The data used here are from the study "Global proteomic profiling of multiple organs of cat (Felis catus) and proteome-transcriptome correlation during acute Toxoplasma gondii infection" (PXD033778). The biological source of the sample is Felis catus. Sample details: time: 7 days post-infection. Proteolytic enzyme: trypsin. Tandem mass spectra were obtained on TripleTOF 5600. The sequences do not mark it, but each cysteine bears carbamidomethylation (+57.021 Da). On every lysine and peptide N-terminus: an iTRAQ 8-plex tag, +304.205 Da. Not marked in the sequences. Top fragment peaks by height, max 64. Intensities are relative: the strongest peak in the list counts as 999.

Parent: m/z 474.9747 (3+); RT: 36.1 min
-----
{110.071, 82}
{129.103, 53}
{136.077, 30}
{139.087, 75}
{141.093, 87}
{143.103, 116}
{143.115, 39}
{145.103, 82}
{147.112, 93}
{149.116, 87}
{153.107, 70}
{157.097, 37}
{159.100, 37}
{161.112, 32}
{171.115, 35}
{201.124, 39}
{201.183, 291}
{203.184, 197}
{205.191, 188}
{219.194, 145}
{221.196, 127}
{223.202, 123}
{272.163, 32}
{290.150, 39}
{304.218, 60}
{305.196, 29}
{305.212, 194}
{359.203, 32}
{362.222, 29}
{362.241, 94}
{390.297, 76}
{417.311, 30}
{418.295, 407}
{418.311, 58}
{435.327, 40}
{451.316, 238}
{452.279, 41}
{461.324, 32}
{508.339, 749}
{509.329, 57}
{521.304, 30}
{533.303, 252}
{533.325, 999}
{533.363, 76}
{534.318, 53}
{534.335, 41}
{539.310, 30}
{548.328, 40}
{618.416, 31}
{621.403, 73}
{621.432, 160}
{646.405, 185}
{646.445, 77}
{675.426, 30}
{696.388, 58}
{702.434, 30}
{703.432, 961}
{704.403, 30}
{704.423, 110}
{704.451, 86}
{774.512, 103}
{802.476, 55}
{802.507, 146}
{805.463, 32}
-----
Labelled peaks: [(451.316, "y1 +K"), (508.339, "y2 +G"), (621.432, "y3 +L"), (418.295, "b1 +I"), (533.325, "b2 +D"), (646.405, "b3 +L"), (703.432, "b4 +G"), (802.507, "b5 +V"), (390.297, "a1"), (618.416, "a3"), (129.103, "int. GV-CO"), (157.097, "int. GV"), (171.115, "int. LG"), (305.212, "intact tag")]
Candidates, best first:
1. IDLGVLGK: secure
Modified residues: only the fixed ones; Calculated mass: 1421.9067 Da; Precursor error: -3.1 ppm; Intensity explained: 53%; Bonds covered: 7 of 7; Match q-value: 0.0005; Precursor neutral mass: 1421.902 Da; Stretches of unproven order: none